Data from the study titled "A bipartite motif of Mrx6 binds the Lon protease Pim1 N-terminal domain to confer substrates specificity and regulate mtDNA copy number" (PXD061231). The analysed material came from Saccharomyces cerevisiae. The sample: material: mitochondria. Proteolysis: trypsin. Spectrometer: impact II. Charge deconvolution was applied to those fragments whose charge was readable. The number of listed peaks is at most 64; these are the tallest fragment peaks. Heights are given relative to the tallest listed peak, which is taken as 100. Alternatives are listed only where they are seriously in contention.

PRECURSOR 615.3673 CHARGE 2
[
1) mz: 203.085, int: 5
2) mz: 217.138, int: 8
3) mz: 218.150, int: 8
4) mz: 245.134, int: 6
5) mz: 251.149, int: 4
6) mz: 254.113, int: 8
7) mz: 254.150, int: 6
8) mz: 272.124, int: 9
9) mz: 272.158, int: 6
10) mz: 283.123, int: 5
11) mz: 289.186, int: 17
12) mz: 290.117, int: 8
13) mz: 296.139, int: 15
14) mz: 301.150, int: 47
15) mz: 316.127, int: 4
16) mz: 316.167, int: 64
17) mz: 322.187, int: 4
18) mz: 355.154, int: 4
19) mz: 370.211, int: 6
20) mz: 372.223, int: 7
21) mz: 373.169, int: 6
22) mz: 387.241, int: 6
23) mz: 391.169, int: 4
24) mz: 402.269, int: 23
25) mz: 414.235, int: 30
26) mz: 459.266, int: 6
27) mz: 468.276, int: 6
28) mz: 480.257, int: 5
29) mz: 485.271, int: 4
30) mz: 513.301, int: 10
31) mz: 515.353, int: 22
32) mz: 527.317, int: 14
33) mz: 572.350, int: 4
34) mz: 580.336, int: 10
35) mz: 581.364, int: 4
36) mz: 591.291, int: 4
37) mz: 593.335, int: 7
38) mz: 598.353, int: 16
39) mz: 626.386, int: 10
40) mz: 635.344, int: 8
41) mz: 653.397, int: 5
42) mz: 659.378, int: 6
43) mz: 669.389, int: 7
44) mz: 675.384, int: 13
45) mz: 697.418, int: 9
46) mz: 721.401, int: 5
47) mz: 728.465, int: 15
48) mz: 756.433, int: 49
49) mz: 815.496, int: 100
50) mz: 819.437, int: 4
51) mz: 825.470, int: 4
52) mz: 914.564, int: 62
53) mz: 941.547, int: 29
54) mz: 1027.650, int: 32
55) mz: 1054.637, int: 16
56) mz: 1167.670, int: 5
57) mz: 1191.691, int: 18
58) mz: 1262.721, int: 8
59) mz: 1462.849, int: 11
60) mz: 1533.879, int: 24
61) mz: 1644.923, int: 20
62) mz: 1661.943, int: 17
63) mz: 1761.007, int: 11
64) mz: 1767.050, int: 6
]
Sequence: AMLVSNVLLAAK
Estimated probability: 0.99
Competing matches: none
Mods: none; Calculated mass: 1228.7213 Da; Matched intensity: 50%; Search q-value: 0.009; Taxon: Saccharomyces cerevisiae; Cleavage: one end was not made by the enzyme; Order not shown by the fragments: A1-M2, N6-V7, A11-K12
Fragment matches:
| m/z | ion |
|---|---|
| 203.085 | b2 |
| 218.150 | y2 |
| 272.158 | y3-NH3 |
| 289.186 | y3 |
| 301.150 | int. VSN |
| 316.167 | b3 |
| 402.269 | y4 |
| 414.235 | int. LVSN |
| 515.353 | y5 |
| 728.465 | y7 |
| 815.496 | y8 |
| 914.564 | y9 |
| 941.547 | b9 |
| 1027.650 | y10 |